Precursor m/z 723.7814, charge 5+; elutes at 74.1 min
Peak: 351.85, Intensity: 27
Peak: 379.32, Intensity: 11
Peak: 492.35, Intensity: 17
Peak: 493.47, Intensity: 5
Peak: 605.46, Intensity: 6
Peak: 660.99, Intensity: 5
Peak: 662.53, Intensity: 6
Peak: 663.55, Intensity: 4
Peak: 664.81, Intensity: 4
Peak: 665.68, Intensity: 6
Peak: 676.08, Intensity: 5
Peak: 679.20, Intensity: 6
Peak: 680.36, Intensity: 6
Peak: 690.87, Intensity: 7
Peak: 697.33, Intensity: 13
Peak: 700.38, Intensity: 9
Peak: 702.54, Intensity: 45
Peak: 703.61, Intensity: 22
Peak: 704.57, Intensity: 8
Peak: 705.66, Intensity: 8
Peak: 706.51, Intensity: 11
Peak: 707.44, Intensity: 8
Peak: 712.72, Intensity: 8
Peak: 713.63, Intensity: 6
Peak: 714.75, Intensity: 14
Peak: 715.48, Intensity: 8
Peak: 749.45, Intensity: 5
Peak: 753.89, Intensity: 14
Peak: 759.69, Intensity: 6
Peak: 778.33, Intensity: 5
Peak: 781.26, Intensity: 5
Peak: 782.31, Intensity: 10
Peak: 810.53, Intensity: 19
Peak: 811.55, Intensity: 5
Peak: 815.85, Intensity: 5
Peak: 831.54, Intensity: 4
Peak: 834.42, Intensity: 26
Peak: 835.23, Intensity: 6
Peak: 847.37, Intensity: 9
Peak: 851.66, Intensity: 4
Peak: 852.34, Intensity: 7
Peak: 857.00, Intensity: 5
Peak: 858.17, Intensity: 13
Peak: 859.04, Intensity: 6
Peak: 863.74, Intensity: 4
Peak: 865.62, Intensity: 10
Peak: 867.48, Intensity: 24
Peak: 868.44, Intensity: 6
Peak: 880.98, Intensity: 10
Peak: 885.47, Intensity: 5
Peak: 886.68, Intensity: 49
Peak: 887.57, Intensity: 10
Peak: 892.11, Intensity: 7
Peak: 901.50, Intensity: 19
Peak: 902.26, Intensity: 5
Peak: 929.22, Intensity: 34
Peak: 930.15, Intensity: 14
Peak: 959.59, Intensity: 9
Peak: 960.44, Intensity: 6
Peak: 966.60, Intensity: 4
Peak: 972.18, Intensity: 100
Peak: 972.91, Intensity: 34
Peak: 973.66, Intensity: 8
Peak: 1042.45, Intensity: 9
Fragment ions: 351.85 y6++; 379.32 y3+; 492.35 y4+; 493.47 y4+ isotope; 605.46 y5+; 702.54 y6+; 703.61 y6+ isotope; 706.51 b7-H2O+; 753.89 b19+++; 831.54 y7+; 834.42 b22+++; 867.48 b23+++; 929.22 b25+++; 959.59 y8+; 960.44 y8+ isotope; 972.18 b26+++
Sequences that fit:
1. VLLDGEPLVQYDHHYLHTQVAAVGQEPLLFGR (prob. 90%)
Modified residues: none | Formula: C166H252N44O47 | Precursor mass error: +0.7 ppm | Matched intensity: 45% | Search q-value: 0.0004 | Observed mass: 3613.871 Da | Residues the ladder does not order: V1-Q19, V20-A22, F30-R32

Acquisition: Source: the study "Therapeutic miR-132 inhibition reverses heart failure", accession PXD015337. Source organism: Rattus norvegicus. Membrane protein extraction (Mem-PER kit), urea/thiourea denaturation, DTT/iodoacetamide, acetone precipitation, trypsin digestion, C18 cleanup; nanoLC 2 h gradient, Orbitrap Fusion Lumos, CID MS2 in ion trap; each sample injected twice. Recorded for this sample: material: neonatal rat cardiomyocytes, membrane protein fraction. Digestion was done with trypsin. These spectra were measured on Orbitrap Fusion Lumos. Fragment masses are of low resolution, good to about 0.5 m/z.